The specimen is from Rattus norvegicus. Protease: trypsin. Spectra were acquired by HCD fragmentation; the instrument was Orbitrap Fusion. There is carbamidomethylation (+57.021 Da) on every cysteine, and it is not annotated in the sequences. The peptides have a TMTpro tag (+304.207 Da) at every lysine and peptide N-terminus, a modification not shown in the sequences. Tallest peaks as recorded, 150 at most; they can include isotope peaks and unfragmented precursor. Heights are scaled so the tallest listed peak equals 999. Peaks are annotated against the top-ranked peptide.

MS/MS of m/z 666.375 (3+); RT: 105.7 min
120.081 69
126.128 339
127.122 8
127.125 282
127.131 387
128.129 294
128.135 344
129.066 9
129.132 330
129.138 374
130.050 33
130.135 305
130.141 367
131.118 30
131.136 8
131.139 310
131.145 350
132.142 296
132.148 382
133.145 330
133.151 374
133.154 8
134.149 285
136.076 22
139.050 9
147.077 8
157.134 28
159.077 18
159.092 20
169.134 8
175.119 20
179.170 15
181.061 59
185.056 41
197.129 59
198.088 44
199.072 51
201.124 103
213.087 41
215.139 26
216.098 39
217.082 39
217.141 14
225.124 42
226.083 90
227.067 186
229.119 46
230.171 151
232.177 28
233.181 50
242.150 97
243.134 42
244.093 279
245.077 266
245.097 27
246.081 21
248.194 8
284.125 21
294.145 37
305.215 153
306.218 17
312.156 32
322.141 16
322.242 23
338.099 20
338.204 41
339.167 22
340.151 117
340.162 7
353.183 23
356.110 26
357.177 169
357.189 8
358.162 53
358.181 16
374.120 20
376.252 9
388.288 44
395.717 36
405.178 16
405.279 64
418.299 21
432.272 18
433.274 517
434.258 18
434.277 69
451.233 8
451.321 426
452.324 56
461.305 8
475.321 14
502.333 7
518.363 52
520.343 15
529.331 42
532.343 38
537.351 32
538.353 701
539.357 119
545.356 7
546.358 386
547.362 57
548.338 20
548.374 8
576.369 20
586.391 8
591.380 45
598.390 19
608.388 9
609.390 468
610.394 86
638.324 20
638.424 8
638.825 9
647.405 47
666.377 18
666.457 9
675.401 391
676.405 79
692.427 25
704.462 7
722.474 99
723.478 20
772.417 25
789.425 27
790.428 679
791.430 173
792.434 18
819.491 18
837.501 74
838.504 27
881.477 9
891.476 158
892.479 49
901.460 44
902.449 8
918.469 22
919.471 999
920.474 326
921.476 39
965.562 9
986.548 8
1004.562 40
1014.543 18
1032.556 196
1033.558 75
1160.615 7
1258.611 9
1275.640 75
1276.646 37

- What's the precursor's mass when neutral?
  1996.103 Da, i.e. (m/z − 1.00728) × 3.

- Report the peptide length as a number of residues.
  Residue count: 12.

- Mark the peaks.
  m/z 451.321: y1
m/z 538.353: y2
m/z 609.390: y3
m/z 722.474: y4
m/z 837.501: y5
m/z 965.562: y6
m/z 433.274: b1
m/z 546.358: b2
m/z 675.401: b3
m/z 790.428: b4
m/z 919.471: b5
m/z 1032.556: b6
m/z 1160.615: b7
m/z 1275.640: b8
m/z 520.343: y2-H2O
m/z 591.380: y3-H2O
m/z 704.462: y4-H2O
m/z 819.491: y5-H2O
m/z 529.331: b2-NH3
m/z 772.417: b4-H2O
m/z 901.460: b5-H2O
m/z 902.449: b5-NH3
m/z 1014.543: b6-H2O
m/z 1258.611: b8-NH3
m/z 405.279: a1
m/z 518.363: a2
m/z 647.405: a3
m/z 891.476: a5
m/z 1004.562: a6
m/z 666.377: p^3+
m/z 159.077: int AS
m/z 201.124: int DL-CO
m/z 215.139: int LE-CO
m/z 216.098: int QD-CO
m/z 217.082: int ED-CO
m/z 225.124: int LE-H2O
m/z 227.067: int ED-H2O
m/z 229.119: int DL
m/z 242.150: int LQ
m/z 243.134: int LE
m/z 244.093: int QD
m/z 245.077: int ED
m/z 340.151: int LED-H2O
m/z 356.110: int EDE-H2O
m/z 357.177: int LQD
m/z 358.162: int LED
m/z 374.120: int EDE
m/z 305.215: intact tag
m/z 126.128: reporter
m/z 127.122: reporter
m/z 127.125: reporter
m/z 127.131: reporter
m/z 128.129: reporter
m/z 128.135: reporter
m/z 129.132: reporter
m/z 129.138: reporter
m/z 130.135: reporter
m/z 130.141: reporter
m/z 131.136: reporter
m/z 131.139: reporter
m/z 131.145: reporter
m/z 132.142: reporter
m/z 132.148: reporter
m/z 133.145: reporter
m/z 133.151: reporter
m/z 133.154: reporter
m/z 134.149: reporter
m/z 245.097: int QD isotope
m/z 246.081: int ED isotope
m/z 306.218: intact tag isotope
m/z 358.181: int LQD isotope
m/z 434.277: b1 isotope
m/z 452.324: y1 isotope
m/z 539.357: y2 isotope
m/z 547.362: b2 isotope
m/z 610.394: y3 isotope
m/z 676.405: b3 isotope
m/z 723.478: y4 isotope
m/z 791.430: b4 isotope
m/z 792.434: b4 2nd isotope
m/z 838.504: y5 isotope
m/z 892.479: a5 isotope
m/z 920.474: b5 isotope
m/z 921.476: b5 2nd isotope
m/z 1033.558: b6 isotope
m/z 1276.646: b8 isotope

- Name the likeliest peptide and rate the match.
  QLEDELQDLASK
Match confidence: confident, 99%